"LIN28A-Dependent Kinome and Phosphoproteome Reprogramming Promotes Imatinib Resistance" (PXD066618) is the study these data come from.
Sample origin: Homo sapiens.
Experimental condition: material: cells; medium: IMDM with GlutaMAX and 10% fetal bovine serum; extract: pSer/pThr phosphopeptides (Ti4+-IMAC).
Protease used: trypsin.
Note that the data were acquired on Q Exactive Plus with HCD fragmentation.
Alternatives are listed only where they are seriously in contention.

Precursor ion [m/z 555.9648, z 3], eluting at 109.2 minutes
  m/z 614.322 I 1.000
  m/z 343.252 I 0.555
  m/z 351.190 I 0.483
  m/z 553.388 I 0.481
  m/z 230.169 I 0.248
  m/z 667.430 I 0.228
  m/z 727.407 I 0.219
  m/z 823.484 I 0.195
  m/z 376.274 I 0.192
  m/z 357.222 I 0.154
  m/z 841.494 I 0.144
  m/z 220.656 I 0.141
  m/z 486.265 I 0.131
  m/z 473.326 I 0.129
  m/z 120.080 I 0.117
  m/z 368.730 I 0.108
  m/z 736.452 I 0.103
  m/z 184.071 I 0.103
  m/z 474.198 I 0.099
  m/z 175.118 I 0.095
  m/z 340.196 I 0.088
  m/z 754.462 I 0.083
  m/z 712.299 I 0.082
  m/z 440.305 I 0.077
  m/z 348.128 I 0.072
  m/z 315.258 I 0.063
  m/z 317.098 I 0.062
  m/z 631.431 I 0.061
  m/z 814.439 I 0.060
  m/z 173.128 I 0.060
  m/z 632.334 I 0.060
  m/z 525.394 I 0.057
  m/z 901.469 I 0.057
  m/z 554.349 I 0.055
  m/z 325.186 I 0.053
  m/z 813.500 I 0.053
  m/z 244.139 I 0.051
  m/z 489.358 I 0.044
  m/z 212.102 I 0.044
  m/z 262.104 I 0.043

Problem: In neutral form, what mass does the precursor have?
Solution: 1664.873 Da [(m/z − 1.00728) × 3].

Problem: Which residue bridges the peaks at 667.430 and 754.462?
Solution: The match is serine (S): gap 87.032, residue mass 87.032.

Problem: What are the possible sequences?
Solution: [TMT6plex]-LPLNSSLGAELS[Phospho]R [99%]

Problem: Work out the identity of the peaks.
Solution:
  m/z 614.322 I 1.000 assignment y6-H3PO4
  m/z 343.252 I 0.555 assignment b1
  m/z 351.190 I 0.483 assignment unknown
  m/z 553.388 I 0.481 assignment b3
  m/z 230.169 I 0.248 assignment tag ion
  m/z 667.430 I 0.228 assignment b4
  m/z 727.407 I 0.219 assignment y7-H3PO4
  m/z 823.484 I 0.195 assignment b6-H2O
  m/z 376.274 I 0.192 assignment unknown
  m/z 357.222 I 0.154 assignment y3-H3PO4
  m/z 841.494 I 0.144 assignment b6
  m/z 220.656 I 0.141 assignment unknown
  m/z 486.265 I 0.131 assignment y4-H3PO4
  m/z 473.326 I 0.129 assignment unknown
  m/z 120.080 I 0.117 assignment unknown
  m/z 368.730 I 0.108 assignment unknown
  m/z 736.452 I 0.103 assignment b5-H2O
  m/z 184.071 I 0.103 assignment unknown
  m/z 474.198 I 0.099 assignment unknown
  m/z 175.118 I 0.095 assignment y1
  m/z 340.196 I 0.088 assignment unknown
  m/z 754.462 I 0.083 assignment b5
  m/z 712.299 I 0.082 assignment y6
  m/z 440.305 I 0.077 assignment b2
  m/z 348.128 I 0.072 assignment unknown
  m/z 315.258 I 0.063 assignment a1
  m/z 317.098 I 0.062 assignment unknown
  m/z 631.431 I 0.061 assignment unknown
  m/z 814.439 I 0.060 assignment y8-H3PO4
  m/z 173.128 I 0.060 assignment unknown
  m/z 632.334 I 0.060 assignment unknown
  m/z 525.394 I 0.057 assignment a3
  m/z 901.469 I 0.057 assignment y9-H3PO4
  m/z 554.349 I 0.055 assignment unknown
  m/z 325.186 I 0.053 assignment internal PLN
  m/z 813.500 I 0.053 assignment a6
  m/z 244.139 I 0.051 assignment y2-H3PO4
  m/z 489.358 I 0.044 assignment unknown
  m/z 212.102 I 0.044 assignment unknown
  m/z 262.104 I 0.043 assignment unknown

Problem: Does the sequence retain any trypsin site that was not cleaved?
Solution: No site was missed.

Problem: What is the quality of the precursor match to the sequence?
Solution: Since the calculated m/z is 555.9640, the error works out to +1.5 ppm.

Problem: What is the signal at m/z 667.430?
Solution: At m/z 667.430 the ion is b4, which denotes the first 4 residues (LPLN), charge 1+.

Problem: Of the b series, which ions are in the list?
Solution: b1, b2, b3, b4, b5 and b6.